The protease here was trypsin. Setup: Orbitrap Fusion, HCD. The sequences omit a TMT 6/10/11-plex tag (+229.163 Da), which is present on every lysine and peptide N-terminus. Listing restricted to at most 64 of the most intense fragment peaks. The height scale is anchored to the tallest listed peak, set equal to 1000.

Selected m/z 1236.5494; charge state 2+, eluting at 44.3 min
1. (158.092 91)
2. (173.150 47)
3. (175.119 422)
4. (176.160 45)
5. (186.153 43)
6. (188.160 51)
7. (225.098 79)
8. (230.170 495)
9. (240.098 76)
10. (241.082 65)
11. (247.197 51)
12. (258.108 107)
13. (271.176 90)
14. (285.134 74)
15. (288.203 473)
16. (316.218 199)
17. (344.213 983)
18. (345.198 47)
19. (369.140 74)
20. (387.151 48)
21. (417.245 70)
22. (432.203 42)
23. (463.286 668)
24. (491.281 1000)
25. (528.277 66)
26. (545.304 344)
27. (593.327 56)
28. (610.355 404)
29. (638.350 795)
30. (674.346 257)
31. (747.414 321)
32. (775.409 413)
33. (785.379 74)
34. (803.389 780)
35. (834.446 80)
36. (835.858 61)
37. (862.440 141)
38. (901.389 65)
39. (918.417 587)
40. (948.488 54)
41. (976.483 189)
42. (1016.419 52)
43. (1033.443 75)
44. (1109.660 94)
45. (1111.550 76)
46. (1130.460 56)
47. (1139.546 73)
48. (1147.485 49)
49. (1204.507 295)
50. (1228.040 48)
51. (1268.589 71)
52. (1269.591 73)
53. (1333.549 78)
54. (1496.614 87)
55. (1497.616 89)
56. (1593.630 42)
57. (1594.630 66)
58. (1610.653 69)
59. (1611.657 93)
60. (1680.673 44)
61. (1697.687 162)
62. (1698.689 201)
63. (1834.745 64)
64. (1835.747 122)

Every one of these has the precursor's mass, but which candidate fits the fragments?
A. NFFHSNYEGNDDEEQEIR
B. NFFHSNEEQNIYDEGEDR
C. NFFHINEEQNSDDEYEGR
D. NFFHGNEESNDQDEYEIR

A. b and y ions that find a matching peak: 23 for A, 11 for B, 7 for C and 9 for D.

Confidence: 99%
Fragment matches:
175.119 → y1 +R
288.203 → y2 +I
417.245 → y3 +E
545.304 → y4 +Q
674.346 → y5 +E
803.389 → y6 +E
918.417 → y7 +D
1033.443 → y8 +D
1147.485 → y9 +N
1204.507 → y10 +G
1333.549 → y11 +E
1496.614 → y12 +Y
1610.653 → y13 +N
1697.687 → y14 +S
1834.745 → y15 +H
344.213 → b1 +N
491.281 → b2 +F
638.350 → b3 +F
775.409 → b4 +H
862.440 → b5 +S
976.483 → b6 +N
1139.546 → b7 +Y
1268.589 → b8 +E
158.092 → y1-NH3
271.176 → y2-NH3
528.277 → y4-NH3
785.379 → y6-H2O
901.389 → y7-NH3
1016.419 → y8-NH3
1130.460 → y9-NH3
1593.630 → y13-NH3
1680.673 → y14-NH3
316.218 → a1
463.286 → a2
610.355 → a3
747.414 → a4
834.446 → a5
948.488 → a6
1111.550 → a7
1228.040 → p-NH3++
225.098 → internal-HS
240.098 → internal-EQ-H2O
258.108 → internal-EQ
285.134 → internal-FH
369.140 → internal-EEQ-H2O
387.151 → internal-EEQ
432.203 → internal-FFH
230.170 → cleaved tag
1269.591 → b8 iso1
1497.616 → y12 iso1
1594.630 → y13-NH3 iso1
1611.657 → y13 iso1
1698.689 → y14 iso1
1835.747 → y15 iso1